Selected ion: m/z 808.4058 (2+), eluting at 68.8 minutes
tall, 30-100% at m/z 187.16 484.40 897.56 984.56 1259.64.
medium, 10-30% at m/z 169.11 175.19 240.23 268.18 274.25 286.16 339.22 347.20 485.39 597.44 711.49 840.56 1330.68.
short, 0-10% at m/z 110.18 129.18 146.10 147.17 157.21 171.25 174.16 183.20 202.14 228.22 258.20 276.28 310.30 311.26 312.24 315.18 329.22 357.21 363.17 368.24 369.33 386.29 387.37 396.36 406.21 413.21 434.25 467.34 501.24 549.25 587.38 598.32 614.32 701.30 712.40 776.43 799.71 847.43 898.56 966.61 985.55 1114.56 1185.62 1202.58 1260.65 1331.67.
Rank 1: EGVAGW[+31.9898]SGENLPLVR (confidence 0.90)
Chemical formula: C70H110N20O24
Cleavages seen: 13 of 14
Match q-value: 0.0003
Matched peaks: 157.21 y1-H2O, 169.11 b2-H2O, 175.19 y1, 187.16 b2, 258.20 a3, 268.18 b3-H2O, 274.25 y2, 286.16 b3, 329.22 a4, 339.22 b4-H2O, 357.21 b4, 386.29 a5, 387.37 y3, 396.36 b5-H2O, 467.34 y4-NH3, 484.40 y4, 485.39 y4 M+1, 597.44 y5, 598.32 y5 M+1, 614.32 b6-H2O, 701.30 b7-H2O, 711.49 y6, 712.40 y6 M+1, 776.43 b8, 840.56 y7, 897.56 y8, 898.56 y8 M+1, 966.61 y9-H2O, 984.56 y9, 985.55 y9 M+1, 1114.56 b11-H2O, 1185.62 y10-NH3, 1202.58 y10, 1259.64 y11, 1260.65 y11 M+1, 1330.68 y12, 1331.67 y12 M+1

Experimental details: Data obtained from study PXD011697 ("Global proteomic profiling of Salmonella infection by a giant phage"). The peptides come from proteins digested with trypsin. Mass spectrometer: Orbitrap Fusion Lumos. Low-resolution MS/MS; allow 0.5 m/z on fragment masses.